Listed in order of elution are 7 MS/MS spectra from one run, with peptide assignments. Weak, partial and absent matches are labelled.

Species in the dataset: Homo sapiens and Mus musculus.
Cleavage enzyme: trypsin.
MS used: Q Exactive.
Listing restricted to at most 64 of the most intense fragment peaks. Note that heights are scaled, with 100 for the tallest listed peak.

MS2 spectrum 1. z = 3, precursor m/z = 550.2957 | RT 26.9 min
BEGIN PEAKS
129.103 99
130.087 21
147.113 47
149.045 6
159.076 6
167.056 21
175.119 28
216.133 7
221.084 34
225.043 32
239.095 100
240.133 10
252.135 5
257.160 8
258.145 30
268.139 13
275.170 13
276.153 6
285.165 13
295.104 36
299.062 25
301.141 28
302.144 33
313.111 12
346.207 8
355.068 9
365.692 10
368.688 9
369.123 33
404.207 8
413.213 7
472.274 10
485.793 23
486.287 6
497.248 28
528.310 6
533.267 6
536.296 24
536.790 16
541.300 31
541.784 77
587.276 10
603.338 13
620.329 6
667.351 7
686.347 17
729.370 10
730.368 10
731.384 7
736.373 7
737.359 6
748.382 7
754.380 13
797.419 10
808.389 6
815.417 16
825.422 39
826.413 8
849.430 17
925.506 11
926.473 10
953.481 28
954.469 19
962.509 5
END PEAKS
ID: KDQSQVLTQSKEEK via the M+1 peak (confidence 0.85)
Mods: none; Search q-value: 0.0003; Species: Homo sapiens
Annotation: y(1)-H2O (129.103) | y(1)-NH3 (130.087) | y(1) (147.113) | a(2) (216.133) | y(2)-H2O (258.145) | y(2) (276.153) | y(6)-H2O 2+ (365.692) | b(5) (587.276) | y(5) (620.329) | b(6) (686.347) | y(6)-H2O (730.368) | y(6) (748.382) | y(7) (849.430) | y(8) (962.509)

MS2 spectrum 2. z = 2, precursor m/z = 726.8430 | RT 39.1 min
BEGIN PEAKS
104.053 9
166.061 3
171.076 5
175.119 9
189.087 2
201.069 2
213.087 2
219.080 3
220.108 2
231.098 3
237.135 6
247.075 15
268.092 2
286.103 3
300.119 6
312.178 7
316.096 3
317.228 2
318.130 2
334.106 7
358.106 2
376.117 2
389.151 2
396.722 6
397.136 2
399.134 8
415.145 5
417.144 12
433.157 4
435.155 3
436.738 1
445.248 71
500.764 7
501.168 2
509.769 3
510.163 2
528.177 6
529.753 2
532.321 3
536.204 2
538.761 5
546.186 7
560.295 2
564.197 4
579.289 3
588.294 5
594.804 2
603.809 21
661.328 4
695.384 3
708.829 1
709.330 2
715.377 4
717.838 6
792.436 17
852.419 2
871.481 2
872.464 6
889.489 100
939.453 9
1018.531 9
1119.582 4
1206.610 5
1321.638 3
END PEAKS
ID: MDSTEPPYSQK[+14.0157]R (confidence 0.90)
Mods: methylation on K11; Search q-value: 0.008
Annotation: M immonium (104.053) | ST-H2O internal (171.076) | y(1) (175.119) | ST internal (189.087) | TE-H2O internal (213.087) | a(2) (219.080) | TE internal (231.098) | b(2) (247.075) | STE-H2O internal (300.119) | b(3)-H2O (316.096) | y(2) (317.228) | STE internal (318.130) | b(3) (334.106) | y(6) 2+ (396.722) | b(4)-H2O (417.144) | DSTE internal (433.157) | b(4) (435.155) | y(7)-NH3 2+ (436.738) | y(7) 2+ (445.248) | y(8)-H2O 2+ (500.764) | y(8) 2+ (509.769) | y(4) (532.321) | a(5) (536.204) | b(5)-H2O (546.186) | y(9) 2+ (560.295) | b(5) (564.197) | y(10)-H2O 2+ (594.804) | y(10) 2+ (603.809) | y(11) 2+ (661.328) | y(5) (695.384) | PPYSQK[+14.0157] internal (715.377) | precursor-H2O 2+ (717.838) | y(6) (792.436) | y(7)-H2O (871.481) | y(7)-NH3 (872.464) | y(7) (889.489) | y(8) (1018.531) | y(9) (1119.582) | y(10) (1206.610) | y(11) (1321.638)

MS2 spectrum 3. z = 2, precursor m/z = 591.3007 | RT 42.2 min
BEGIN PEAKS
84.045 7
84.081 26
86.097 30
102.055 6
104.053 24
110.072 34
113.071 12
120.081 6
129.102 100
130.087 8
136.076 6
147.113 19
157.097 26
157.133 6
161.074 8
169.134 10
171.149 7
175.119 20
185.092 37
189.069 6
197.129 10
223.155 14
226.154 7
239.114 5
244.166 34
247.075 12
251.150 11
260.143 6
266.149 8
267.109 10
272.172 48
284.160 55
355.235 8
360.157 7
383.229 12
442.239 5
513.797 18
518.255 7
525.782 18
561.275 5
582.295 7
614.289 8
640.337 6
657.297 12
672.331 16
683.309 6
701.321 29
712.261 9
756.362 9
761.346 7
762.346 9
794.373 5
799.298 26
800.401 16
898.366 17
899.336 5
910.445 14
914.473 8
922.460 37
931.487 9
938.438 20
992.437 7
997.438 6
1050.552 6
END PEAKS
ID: MKGNVDISAPK, carrying a sodium ion in place of a proton (+21.982 Da) at an undetermined site (confidence 0.40)
Annotation: K-NH3 immonium (84.081) | L/I immonium (86.097) | M immonium (104.053) | y(1)-H2O (129.102) | y(1)-NH3 (130.087) | y(1) (147.113) | y(2)-H2O (226.154) | y(2) (244.166) | b(2) (260.143) | y(10) 2+ (525.782) | precursor-H2O 2+ (582.295) | a(9) (910.445) | y(9) (922.460) | b(9) (938.438) | y(10) (1050.552)

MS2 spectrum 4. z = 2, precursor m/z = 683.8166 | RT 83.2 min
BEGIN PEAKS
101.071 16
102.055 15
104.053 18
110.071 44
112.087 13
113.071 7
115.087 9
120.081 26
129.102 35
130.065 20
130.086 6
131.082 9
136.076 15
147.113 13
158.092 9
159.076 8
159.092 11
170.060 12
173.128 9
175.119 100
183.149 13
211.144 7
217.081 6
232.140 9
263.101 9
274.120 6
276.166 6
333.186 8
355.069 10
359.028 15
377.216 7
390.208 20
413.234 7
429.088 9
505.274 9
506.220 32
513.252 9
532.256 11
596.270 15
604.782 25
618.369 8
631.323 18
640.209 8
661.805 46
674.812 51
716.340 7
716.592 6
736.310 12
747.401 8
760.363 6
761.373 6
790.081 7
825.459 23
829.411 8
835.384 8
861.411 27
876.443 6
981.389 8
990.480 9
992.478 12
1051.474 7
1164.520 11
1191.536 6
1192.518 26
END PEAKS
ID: GTPLDTEVPMER + a sodium ion in place of a proton (+21.982 Da) (site open) (confidence 0.90)
Species: Homo sapiens
Annotation: E immonium (102.055) | M immonium (104.053) | R-NH3 immonium (112.087) | a(2) (131.082) | y(1)-NH3 (158.092) | b(2) (159.076) | y(1) (175.119) | PL-CO internal (183.149) | PL internal (211.144) | b(5) (506.220) | y(4) (532.256) | y(10)-NH3 2+ (596.270) | y(10) 2+ (604.782) | y(5) (631.323) | precursor-H2O 2+ (674.812) | b(7) (736.310) | y(6) (760.363) | b(8) (835.384) | y(7) (861.411) | y(8)-NH3 (981.389) | a(11) (1164.520) | y(10)-NH3 (1191.536) | b(11) (1192.518)

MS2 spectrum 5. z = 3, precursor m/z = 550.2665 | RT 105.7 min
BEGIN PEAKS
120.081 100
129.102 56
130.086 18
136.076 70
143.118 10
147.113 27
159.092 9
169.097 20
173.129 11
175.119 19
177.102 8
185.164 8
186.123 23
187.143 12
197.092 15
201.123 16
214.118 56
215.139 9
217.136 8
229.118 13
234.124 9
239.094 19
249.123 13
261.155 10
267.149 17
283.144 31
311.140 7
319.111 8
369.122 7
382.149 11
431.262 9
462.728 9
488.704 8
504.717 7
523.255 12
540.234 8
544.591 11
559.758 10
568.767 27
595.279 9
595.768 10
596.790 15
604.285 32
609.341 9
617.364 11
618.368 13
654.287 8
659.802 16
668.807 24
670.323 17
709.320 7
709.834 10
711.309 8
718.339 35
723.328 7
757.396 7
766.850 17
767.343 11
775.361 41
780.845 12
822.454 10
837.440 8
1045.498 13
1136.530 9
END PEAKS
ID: VNVEAPDVNLEGLGGK and a calcium ion in place of two protons (+37.947 Da), position not fixed by the fragments (confidence 0.90)
Species: Homo sapiens
Annotation: y(1)-H2O (129.102) | y(1)-NH3 (130.086) | y(1) (147.113) | a(2) (186.123) | b(2)-NH3 (197.092) | b(2) (214.118) | y(3) (261.155) | y(5) (431.262) | precursor-NH3 3+ (544.591) | y(11)-H2O 2+ (559.758) | y(11) 2+ (568.767) | y(12)-H2O 2+ (595.279) | y(12)-NH3 2+ (595.768) | y(12) 2+ (604.285) | y(13)-H2O 2+ (659.802) | y(13) 2+ (668.807) | y(14) 2+ (718.339) | y(15)-NH3 2+ (766.850) | y(15) 2+ (775.361) | y(11) (1136.530)

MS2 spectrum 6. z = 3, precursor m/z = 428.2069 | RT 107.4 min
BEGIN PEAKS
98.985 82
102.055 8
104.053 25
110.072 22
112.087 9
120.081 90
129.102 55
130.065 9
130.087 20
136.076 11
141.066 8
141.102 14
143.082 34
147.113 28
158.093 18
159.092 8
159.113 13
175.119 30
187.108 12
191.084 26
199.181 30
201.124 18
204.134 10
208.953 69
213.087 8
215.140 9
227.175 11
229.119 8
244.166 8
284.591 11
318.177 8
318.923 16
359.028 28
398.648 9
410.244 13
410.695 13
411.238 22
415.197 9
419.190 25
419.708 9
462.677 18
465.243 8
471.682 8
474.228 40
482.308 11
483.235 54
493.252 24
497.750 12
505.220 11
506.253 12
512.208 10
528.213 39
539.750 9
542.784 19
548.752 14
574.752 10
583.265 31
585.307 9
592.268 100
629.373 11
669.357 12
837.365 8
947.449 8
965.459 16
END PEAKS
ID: VSMPDVELNLK with a calcium ion in place of two protons (+37.947 Da) (unlocalised) (confidence 0.90)
Annotation: M immonium (104.053) | y(1)-H2O (129.102) | y(1)-NH3 (130.087) | y(1) (147.113) | a(2) (159.113) | b(2) (187.108) | y(4) 2+ (244.166) | b(4) (415.197) | y(8)-H2O 2+ (474.228) | y(8) 2+ (483.235) | b(5)-H2O (512.208) | y(9)-H2O 2+ (539.750) | y(9) 2+ (548.752) | y(10)-H2O 2+ (583.265) | y(10) 2+ (592.268) | y(8)-H2O (947.449) | y(8) (965.459)

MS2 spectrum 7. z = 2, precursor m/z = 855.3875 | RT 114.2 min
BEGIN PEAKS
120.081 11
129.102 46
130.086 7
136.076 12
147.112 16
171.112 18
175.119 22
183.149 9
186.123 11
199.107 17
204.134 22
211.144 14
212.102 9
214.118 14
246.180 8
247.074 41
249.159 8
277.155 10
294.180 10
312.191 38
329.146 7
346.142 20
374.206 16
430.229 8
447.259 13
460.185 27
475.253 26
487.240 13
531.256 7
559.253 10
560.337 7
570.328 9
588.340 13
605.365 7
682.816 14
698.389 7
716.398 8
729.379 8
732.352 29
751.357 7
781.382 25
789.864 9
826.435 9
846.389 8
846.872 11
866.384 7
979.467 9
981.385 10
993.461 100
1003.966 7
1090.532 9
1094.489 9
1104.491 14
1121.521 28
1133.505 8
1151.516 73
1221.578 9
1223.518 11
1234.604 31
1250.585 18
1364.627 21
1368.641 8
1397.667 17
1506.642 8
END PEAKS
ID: none found